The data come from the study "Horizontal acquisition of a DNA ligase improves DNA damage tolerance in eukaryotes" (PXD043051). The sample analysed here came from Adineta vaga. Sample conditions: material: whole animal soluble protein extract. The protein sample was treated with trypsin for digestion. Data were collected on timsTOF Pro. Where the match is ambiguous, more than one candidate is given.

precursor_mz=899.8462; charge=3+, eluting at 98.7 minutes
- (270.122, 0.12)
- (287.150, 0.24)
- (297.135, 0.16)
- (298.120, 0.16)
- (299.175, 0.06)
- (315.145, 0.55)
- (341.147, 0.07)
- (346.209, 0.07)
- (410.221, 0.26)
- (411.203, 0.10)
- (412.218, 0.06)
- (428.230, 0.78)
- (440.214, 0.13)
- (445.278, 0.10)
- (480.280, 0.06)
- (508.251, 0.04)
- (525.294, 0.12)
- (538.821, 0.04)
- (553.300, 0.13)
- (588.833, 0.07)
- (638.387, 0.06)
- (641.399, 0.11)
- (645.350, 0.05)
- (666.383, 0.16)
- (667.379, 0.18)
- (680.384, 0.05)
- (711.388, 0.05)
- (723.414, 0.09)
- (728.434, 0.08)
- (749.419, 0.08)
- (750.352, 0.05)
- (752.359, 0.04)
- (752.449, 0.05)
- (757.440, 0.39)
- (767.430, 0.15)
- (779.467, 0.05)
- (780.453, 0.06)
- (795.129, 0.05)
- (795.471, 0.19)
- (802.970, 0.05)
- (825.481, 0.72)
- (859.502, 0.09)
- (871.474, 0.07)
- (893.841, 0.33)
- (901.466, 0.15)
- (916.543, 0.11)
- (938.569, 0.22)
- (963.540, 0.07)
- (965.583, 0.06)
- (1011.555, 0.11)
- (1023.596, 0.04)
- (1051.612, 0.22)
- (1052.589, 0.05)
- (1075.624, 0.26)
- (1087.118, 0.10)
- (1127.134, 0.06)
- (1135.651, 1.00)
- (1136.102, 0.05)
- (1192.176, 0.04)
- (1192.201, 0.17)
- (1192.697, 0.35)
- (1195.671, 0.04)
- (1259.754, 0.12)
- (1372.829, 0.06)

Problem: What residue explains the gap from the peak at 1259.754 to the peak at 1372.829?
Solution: A difference of 113.075 is observed; it matches leucine or isoleucine (L/I), residue mass 113.084.

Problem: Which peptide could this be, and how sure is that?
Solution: QWLPAGDVLLTMIAIHLPSPVVAQK
Posterior probability: 0.99
Close rivals: none found

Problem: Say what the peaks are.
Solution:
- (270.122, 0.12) none
- (287.150, 0.24) a2
- (297.135, 0.16) b2-H2O
- (298.120, 0.16) b2-NH3
- (299.175, 0.06) none
- (315.145, 0.55) b2
- (341.147, 0.07) int(PAGD)
- (346.209, 0.07) y3
- (410.221, 0.26) b3-H2O
- (411.203, 0.10) b3-NH3
- (412.218, 0.06) none
- (428.230, 0.78) b3
- (440.214, 0.13) int(PAGDV)
- (445.278, 0.10) y4
- (480.280, 0.06) int(PSPVV)
- (508.251, 0.04) b4-NH3
- (525.294, 0.12) none
- (538.821, 0.04) none
- (553.300, 0.13) int(PAGDVL)
- (588.833, 0.07) none
- (638.387, 0.06) none
- (641.399, 0.11) y6
- (645.350, 0.05) none
- (666.383, 0.16) none
- (667.379, 0.18) none
- (680.384, 0.05) none
- (711.388, 0.05) none
- (723.414, 0.09) none
- (728.434, 0.08) y7
- (749.419, 0.08) none
- (750.352, 0.05) b7-H2O
- (752.359, 0.04) none
- (752.449, 0.05) y14²⁺
- (757.440, 0.39) y22³⁺
- (767.430, 0.15) none
- (779.467, 0.05) none
- (780.453, 0.06) none
- (795.129, 0.05) y23³⁺
- (795.471, 0.19) none
- (802.970, 0.05) y15²⁺
- (825.481, 0.72) y8
- (859.502, 0.09) y16²⁺
- (871.474, 0.07) b16-H2O²⁺
- (893.841, 0.33) precursor-H2O³⁺
- (901.466, 0.15) none
- (916.543, 0.11) none
- (938.569, 0.22) y9
- (963.540, 0.07) none
- (965.583, 0.06) y18²⁺
- (1011.555, 0.11) none
- (1023.596, 0.04) none
- (1051.612, 0.22) y20²⁺
- (1052.589, 0.05) none
- (1075.624, 0.26) y10
- (1087.118, 0.10) y21²⁺
- (1127.134, 0.06) b21²⁺
- (1135.651, 1.00) y22²⁺
- (1136.102, 0.05) none
- (1192.176, 0.04) none
- (1192.201, 0.17) y23²⁺
- (1192.697, 0.35) y23²⁺ M+1
- (1195.671, 0.04) none
- (1259.754, 0.12) y12
- (1372.829, 0.06) y13